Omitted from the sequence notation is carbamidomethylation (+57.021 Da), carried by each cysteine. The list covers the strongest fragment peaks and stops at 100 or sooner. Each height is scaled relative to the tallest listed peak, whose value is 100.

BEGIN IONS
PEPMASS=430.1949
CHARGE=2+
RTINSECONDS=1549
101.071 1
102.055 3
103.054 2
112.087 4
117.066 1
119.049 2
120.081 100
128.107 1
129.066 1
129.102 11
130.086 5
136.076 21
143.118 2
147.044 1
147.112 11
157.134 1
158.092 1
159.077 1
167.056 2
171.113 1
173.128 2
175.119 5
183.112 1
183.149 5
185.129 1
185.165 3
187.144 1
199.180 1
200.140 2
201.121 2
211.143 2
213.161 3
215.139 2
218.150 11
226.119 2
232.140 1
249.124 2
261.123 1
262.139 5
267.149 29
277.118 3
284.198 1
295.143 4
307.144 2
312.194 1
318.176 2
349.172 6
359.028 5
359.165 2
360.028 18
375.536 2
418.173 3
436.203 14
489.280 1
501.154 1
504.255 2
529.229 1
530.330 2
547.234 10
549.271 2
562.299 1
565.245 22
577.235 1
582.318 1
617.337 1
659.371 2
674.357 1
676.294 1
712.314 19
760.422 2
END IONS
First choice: FFESSDK, 99%
Modifications: none
Chemical formula: C39H54N8O14
Monoisotopic mass: 858.3759 Da
Matched intensity: 63%
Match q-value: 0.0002
Measured neutral mass: 858.375 Da
Order not shown by the fragments: none
Peak identities: 102.06: Imm-E, 120.08: Imm-F, 129.10: y1-H2O, 130.09: y1-NH3, 147.11: y1, 249.12: int. FE-CO, 262.14: y2, 267.15: a2, 277.12: int. FE, 295.14: b2, 349.17: y3, 436.20: y4, 547.23: y5-H2O, 565.25: y5, 712.31: y6

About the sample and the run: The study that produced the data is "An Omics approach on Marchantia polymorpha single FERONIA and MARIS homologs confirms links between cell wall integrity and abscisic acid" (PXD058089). Origin (species): Marchantia polymorpha. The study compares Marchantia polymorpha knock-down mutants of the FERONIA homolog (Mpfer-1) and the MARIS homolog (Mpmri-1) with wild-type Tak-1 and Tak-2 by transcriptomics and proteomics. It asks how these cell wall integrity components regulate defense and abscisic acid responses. The sample: run type: fraction series; material: thallus with rhizoids; pooled conditions: Tak-1, Tak-2, Mpfer-1, Mpmri-1; extract: strong cation exchange fractionation; fraction: SCX fraction 7. Peptides were produced with trypsin as the protease. Data were collected with HCD fragmentation on Q Exactive Plus.